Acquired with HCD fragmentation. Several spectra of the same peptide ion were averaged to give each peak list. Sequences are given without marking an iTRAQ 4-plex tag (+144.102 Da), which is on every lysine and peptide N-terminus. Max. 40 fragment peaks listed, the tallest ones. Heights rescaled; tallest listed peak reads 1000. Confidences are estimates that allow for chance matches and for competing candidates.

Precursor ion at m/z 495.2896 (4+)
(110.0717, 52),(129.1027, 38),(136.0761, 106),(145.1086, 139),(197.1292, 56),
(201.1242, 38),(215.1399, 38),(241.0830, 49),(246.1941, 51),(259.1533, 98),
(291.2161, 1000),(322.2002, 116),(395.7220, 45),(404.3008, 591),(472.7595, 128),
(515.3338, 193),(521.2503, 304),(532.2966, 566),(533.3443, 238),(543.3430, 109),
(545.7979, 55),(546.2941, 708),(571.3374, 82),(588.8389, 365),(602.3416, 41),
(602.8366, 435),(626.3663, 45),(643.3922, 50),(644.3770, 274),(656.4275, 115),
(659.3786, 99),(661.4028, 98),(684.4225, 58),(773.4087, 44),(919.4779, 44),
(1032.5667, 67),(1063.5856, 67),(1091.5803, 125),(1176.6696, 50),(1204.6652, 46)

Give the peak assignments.
291.2161 = y1 +K, 404.3008 = y2 +L, 533.3443 = y3 +E, 661.4028 = y4 +Q, 259.1533 = b1 +N, 521.2503 = b3 +FD, 395.7220 = b5^2+ +LR, 472.7595 = b7^2+ +PG, 1091.5803 = b8 +F, 546.2941 = b8^2+, 1204.6652 = b9 +I, 602.8366 = b9^2+, 659.3786 = b10^2+ +I, 515.3338 = y3-18, 643.3922 = y4-18, 644.3770 = y4-17, 322.2002 = y4-18^2+, 773.4087 = b5-17, 1063.5856 = a8, 1176.6696 = a9, 532.2966 = internal FDLR, 145.1086 = cleaved tag

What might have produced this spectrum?
NFDLRPGFIIQELK
Estimated confidence: confident

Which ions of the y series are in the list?
y1, y2, y3 and y4.

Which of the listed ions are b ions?
b1, b3, b5, b7, b8, b9 and b10.